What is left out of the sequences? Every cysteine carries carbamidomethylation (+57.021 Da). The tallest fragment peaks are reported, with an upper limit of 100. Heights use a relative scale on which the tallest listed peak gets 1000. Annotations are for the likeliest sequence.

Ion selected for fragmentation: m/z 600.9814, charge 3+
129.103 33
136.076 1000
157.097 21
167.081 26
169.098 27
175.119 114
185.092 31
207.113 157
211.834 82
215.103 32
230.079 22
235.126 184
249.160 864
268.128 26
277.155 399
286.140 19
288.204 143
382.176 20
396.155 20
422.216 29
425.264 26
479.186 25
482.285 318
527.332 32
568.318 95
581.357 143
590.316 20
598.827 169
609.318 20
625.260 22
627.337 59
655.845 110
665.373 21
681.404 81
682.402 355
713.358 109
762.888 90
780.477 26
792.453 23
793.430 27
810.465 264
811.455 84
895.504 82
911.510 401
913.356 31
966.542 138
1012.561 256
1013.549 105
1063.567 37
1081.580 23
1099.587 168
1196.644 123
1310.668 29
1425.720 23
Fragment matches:
- int VG-CO, 129.103
- immonium Y, 136.076
- int VG, 157.097
- int PS-H2O, 167.081
- y1, 175.119
- int PS, 185.092
- int VD, 215.103
- int DGG, 230.079
- a2, 249.160
- int PST-H2O, 268.128
- b2, 277.155
- int PST, 286.140
- y2, 288.204
- y3, 425.264
- y4, 482.285
- y5, 581.357
- y11-NH3^2, 590.316
- y11^2, 598.827
- y12^2, 627.337
- y13^2, 655.845
- y6-NH3, 665.373
- y6, 682.402
- y14^2, 713.358
- y15^2, 762.888
- y7-H2O, 792.453
- y7-NH3, 793.430
- y7, 810.465
- y8, 911.510
- y9, 1012.561
- y10-H2O, 1081.580
- y10, 1099.587
- y11, 1196.644
- y13, 1310.668
- y14, 1425.720
Peptide: LYVDGGPSTTQTVGHLR
Confidence: 99%
Modified residues: none; Calculated monoisotopic mass: 1799.9166 Da; Precursor error: +3.2 ppm; Cleavages seen: 15 of 16; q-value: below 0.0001; Protein match: Beta-ketoacyl-[acyl-carrier-protein] synthase III (fabH, Q57DX4); Location: 196-212; Taxon: Brucella abortus; Measured neutral mass: 1799.922 Da; Stretches of unproven order: L1-Y2

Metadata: Sample from Brucella abortus. The sample: strain: 104-M; material: cells. The digestion used trypsin. The instrument used was Q Exactive.